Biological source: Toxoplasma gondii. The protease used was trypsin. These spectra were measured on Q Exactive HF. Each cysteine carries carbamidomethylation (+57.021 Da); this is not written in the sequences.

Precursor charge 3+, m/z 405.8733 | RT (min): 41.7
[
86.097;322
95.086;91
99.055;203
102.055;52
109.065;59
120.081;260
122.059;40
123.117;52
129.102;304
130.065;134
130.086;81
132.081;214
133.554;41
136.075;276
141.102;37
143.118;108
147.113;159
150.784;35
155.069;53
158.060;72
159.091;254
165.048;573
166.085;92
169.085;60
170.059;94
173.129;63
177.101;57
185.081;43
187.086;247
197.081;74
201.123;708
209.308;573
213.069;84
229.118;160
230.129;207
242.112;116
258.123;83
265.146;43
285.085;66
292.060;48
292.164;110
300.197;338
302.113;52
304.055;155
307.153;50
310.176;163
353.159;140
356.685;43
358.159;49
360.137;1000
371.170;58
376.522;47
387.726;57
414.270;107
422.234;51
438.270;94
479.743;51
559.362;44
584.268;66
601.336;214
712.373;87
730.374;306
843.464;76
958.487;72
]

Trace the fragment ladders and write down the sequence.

Precursor: m/z 405.8733; charge: 3+; neutral mass: 1214.598 Da.

We read the y series from the C-terminus, starting from water plus a proton (19.018):
y1 147.113: +128.095 = K
y2 310.176: +163.063 = Y
y3 438.270: +128.094 = K
y4 601.336: +163.066 = Y
y5 730.374: +129.038 = E
y6 843.464: +113.090 = L/I
y7 958.487: +115.023 = D
MH+ exceeds the last y ion by 257.12, corresponding to a gap, perhaps A + W, or E + K, or E + Q

The steps fix {257.12}DLEYKYK, where a mass stands for residues that they leave open. L = Leu or Ile.

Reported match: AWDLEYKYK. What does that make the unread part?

257.12: AW, 257.116 by calculation
Peptide mass: 1214.597 Da (calculated).

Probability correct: 99%
Assignments:
86.097  imm. L/I
102.055  imm. E
129.102  y1-H2O
130.086  y1-NH3
136.075  imm. Y
147.113  y1
159.091  imm. W
230.129  a2
258.123  b2
292.164  y2-H2O
310.176  y2
356.685  y5-H2O++
358.159  int. DLE
422.234  y6++
438.270  y3
479.743  y7++
584.268  int. EYKY
601.336  y4
712.373  y5-H2O
730.374  y5
843.464  y6
958.487  y7